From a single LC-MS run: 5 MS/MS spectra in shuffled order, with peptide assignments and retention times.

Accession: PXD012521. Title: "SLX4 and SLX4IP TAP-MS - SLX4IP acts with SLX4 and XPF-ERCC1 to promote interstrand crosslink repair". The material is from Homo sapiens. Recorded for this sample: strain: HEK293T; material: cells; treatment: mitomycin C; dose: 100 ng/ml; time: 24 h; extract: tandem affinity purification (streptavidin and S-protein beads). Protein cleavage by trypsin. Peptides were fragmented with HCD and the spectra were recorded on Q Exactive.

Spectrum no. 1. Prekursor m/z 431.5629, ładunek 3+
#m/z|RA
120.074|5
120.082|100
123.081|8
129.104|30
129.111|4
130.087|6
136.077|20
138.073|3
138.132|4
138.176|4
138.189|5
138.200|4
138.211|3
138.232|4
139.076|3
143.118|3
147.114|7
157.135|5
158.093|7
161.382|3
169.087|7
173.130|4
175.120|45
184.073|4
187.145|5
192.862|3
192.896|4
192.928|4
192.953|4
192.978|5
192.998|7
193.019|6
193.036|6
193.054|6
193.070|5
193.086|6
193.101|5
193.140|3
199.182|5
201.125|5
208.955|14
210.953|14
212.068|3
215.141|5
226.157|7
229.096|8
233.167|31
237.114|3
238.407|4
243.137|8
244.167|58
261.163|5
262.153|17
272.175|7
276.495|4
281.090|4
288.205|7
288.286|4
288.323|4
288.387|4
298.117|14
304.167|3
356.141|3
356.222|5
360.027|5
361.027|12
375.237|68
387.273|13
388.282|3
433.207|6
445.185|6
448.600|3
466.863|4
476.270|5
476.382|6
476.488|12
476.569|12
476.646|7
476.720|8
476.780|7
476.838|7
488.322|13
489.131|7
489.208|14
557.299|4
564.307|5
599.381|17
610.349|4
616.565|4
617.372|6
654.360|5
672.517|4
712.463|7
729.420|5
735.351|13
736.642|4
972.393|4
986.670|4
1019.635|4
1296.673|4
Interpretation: NNSFVNEIISR
Est. probability: 0.99
Peak labels: imm(F) (120.08), y1-NH3 (158.09), y1 (175.12), b2-NH3 (212.07), b2 (229.10), y2 (262.15), b3-H2O (298.12), int(EII) (356.22), y3 (375.24), b4-H2O (445.19), y4 (488.32), y5 (617.37)
Retention time: 49.1 min

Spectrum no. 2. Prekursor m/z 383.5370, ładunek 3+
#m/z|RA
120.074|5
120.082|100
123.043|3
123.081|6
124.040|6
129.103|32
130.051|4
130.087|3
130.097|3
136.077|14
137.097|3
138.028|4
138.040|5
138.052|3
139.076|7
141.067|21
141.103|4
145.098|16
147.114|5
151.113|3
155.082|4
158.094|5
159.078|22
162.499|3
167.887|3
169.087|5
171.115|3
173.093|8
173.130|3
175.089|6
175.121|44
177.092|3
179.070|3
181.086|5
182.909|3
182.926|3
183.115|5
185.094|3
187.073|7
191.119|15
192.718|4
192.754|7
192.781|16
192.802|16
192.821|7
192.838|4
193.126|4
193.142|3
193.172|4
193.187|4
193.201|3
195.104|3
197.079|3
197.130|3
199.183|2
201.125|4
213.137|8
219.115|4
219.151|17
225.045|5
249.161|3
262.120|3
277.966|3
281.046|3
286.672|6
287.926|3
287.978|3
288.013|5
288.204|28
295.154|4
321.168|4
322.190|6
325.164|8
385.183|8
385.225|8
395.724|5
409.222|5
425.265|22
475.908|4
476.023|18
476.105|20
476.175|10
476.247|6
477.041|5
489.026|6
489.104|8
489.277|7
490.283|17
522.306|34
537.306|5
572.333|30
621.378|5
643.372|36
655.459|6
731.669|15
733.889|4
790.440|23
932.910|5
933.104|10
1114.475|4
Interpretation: GETAFAFHLR
Est. probability: 0.99
Peak labels: imm(F) (120.08), y1-NH3 (158.09), a2 (159.08), y1 (175.12), b2 (187.07), y3++ (213.14), y4++ (286.67), y2 (288.20), y5++ (322.19), y6++ (395.72), y3 (425.27), y4 (572.33), y5 (643.37), y6 (790.44)
Retention time: 42.6 min

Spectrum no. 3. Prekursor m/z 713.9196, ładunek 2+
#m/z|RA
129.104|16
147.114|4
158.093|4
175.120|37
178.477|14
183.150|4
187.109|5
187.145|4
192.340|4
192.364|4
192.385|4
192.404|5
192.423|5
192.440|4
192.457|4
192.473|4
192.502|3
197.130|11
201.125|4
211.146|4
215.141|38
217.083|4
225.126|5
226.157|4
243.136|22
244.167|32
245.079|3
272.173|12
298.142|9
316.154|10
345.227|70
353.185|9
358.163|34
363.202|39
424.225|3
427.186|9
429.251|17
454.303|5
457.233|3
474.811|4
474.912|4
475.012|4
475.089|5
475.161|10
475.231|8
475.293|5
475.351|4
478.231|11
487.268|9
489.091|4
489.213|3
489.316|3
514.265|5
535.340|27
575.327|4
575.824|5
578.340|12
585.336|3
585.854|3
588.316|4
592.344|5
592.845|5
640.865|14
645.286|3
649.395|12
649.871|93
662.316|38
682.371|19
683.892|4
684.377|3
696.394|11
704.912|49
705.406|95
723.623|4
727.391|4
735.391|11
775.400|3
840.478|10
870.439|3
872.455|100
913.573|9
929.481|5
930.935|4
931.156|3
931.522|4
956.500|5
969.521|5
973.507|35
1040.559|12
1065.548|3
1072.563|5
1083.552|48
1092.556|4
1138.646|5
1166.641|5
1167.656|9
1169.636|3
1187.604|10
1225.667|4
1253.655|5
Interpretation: ELDRFGVRPLPK
Est. probability: 0.99
Peak labels: y1-H2O (129.10), y1 (147.11), a2 (215.14), b2-H2O (225.13), y2-H2O (226.16), b2 (243.14), y2 (244.17), b3 (358.16), y4 (454.30), b8++ (487.27), b4 (514.27), y9++ (535.34), b10++ (592.34), y10++ (592.85), b11++ (640.87), y11++ (649.40), prec-H2O++ (704.91), prec-NH3++ (705.41), y8 (913.57), b8-NH3 (956.50), b10-NH3 (1166.64)
Retention time: 30.0 min

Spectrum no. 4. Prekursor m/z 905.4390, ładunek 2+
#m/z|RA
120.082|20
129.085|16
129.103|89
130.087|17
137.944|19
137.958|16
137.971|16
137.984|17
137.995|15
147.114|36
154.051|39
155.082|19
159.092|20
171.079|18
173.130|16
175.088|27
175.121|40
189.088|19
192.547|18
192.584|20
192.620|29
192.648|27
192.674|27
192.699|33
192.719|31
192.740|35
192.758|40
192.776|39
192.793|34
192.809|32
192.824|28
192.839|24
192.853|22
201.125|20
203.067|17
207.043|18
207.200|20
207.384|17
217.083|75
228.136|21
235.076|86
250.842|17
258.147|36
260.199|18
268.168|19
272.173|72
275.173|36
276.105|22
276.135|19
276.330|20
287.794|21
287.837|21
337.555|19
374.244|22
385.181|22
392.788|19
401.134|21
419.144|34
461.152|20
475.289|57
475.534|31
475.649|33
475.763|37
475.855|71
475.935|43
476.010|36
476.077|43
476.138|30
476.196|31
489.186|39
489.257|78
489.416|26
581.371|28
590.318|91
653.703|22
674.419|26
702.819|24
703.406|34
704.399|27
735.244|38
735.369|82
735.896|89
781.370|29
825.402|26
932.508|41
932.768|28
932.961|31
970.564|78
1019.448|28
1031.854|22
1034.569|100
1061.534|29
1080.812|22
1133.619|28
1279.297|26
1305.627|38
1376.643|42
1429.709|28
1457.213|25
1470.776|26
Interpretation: TDSDEEVAM[Oxidation]LLDTVQK
Est. probability: 0.99
Peak labels: y1-H2O (129.10), y1-NH3 (130.09), y1 (147.11), a2 (189.09), b2 (217.08), y2-NH3 (258.15), y2 (275.17), y3 (374.24), b4-H2O (401.13), b4 (419.14), y4 (475.29), y5 (590.32), y6 (703.41), y9-CH4SO (970.56), y9 (1034.57), y10 (1133.62)
Retention time: 62.1 min

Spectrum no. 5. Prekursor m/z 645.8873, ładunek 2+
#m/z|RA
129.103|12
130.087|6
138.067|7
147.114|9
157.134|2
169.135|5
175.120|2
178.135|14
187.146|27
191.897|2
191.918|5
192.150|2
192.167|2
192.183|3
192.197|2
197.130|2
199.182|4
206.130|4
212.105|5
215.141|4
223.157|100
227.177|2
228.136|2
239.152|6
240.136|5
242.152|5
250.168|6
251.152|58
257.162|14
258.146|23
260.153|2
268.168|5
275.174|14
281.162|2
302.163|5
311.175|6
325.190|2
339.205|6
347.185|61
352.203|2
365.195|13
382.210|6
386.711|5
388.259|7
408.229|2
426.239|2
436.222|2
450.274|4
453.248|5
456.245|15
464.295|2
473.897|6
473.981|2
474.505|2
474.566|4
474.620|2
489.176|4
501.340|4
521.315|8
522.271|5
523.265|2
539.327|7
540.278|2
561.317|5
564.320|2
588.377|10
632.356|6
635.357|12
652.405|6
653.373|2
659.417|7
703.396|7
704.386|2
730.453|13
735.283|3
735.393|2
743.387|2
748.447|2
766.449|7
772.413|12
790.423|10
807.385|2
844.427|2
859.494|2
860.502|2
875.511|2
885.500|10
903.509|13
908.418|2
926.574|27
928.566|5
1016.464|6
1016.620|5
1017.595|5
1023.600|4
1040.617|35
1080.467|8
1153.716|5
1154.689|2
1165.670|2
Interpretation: HINPVAASLIQK
Est. probability: 0.99
Peak labels: y1-H2O (129.10), y1-NH3 (130.09), y1 (147.11), int(PV-CO) (169.14), int(PV) (197.13), int(LI-CO) (199.18), int(NP) (212.11), a2 (223.16), int(LI) (227.18), int(IN) (228.14), int(IQ) (242.15), b2 (251.15), y2-H2O (257.16), y2-NH3 (258.15), int(PVA) (268.17), y2 (275.17), int(NPV) (311.18), int(INP) (325.19), int(PVAA) (339.21), b3-H2O (347.19), b7++ (352.20), b3 (365.20), int(NPVA) (382.21), b8-H2O++ (386.71), y3 (388.26), int(PVAAS) (426.24), y4 (501.34), b5 (561.32), b11-NH3++ (564.32), y5 (588.38), b6 (632.36), y6 (659.42), b7 (703.40), y7 (730.45), b8-H2O (772.41), b8 (790.42), a9 (875.51), b9-H2O (885.50), b9 (903.51), y9 (926.57), y10-NH3 (1023.60), y10 (1040.62), y11 (1153.72)
Retention time: 31.5 min